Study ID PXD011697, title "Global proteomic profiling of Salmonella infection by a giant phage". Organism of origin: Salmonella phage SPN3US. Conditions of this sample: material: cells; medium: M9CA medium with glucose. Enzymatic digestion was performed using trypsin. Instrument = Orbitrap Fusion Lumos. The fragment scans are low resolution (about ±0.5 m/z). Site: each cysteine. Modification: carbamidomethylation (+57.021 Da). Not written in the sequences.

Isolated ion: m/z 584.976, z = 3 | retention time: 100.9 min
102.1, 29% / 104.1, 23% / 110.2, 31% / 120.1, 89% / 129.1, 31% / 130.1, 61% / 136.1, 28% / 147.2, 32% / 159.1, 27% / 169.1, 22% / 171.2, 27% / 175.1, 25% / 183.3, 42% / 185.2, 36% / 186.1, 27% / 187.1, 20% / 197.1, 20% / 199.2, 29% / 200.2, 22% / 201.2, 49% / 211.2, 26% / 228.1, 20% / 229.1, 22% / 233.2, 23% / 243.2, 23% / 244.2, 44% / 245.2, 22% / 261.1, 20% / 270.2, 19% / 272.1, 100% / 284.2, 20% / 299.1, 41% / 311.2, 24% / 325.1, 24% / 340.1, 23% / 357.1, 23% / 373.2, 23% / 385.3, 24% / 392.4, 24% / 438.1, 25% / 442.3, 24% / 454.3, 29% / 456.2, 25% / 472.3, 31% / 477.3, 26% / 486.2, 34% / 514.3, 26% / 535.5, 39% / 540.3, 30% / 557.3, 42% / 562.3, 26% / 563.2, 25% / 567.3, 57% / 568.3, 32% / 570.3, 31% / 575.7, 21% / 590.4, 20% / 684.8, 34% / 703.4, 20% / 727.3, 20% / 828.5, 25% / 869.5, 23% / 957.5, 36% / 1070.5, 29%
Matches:
* [Delta:H(2)C(2)]-MNIGQILETHLGMAAK [0.90]
PTMs: an acetaldehyde adduct on the N-terminus | Theoretical neutral mass: 1751.9062 Da | Share of listed intensity explained: 36% | Cleavages seen: 11 of 15 | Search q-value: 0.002
Ion assignments:
102.1, 29% = unknown / 104.1, 23% = imm(M) / 110.2, 31% = imm(H) / 120.1, 89% = unknown / 129.1, 31% = y1-18 / 130.1, 61% = a1 / 136.1, 28% = unknown / 147.2, 32% = y1 / 159.1, 27% = unknown / 169.1, 22% = unknown / 171.2, 27% = unknown / 175.1, 25% = unknown / 183.3, 42% = unknown / 185.2, 36% = unknown / 186.1, 27% = unknown / 187.1, 20% = unknown / 197.1, 20% = unknown / 199.2, 29% = unknown / 200.2, 22% = unknown / 201.2, 49% = y2-17 / 211.2, 26% = unknown / 228.1, 20% = unknown / 229.1, 22% = unknown / 233.2, 23% = unknown / 243.2, 23% = unknown / 244.2, 44% = a2 / 245.2, 22% = unknown / 261.1, 20% = unknown / 270.2, 19% = unknown / 272.1, 100% = b2 / 284.2, 20% = unknown / 299.1, 41% = unknown / 311.2, 24% = unknown / 325.1, 24% = unknown / 340.1, 23% = unknown / 357.1, 23% = unknown / 373.2, 23% = unknown / 385.3, 24% = b3 / 392.4, 24% = unknown / 438.1, 25% = y12^3+ / 442.3, 24% = b4 / 454.3, 29% = b8-18^2+ / 456.2, 25% = unknown / 472.3, 31% = unknown / 477.3, 26% = y5 / 486.2, 34% = unknown / 514.3, 26% = unknown / 535.5, 39% = unknown / 540.3, 30% = unknown / 557.3, 42% = unknown / 562.3, 26% = unknown / 563.2, 25% = unknown / 567.3, 57% = unknown / 568.3, 32% = unknown / 570.3, 31% = b5 / 575.7, 21% = unknown / 590.4, 20% = y6 / 684.8, 34% = y13^2+ / 703.4, 20% = unknown / 727.3, 20% = y7 / 828.5, 25% = y8 / 869.5, 23% = unknown / 957.5, 36% = y9 / 1070.5, 29% = y10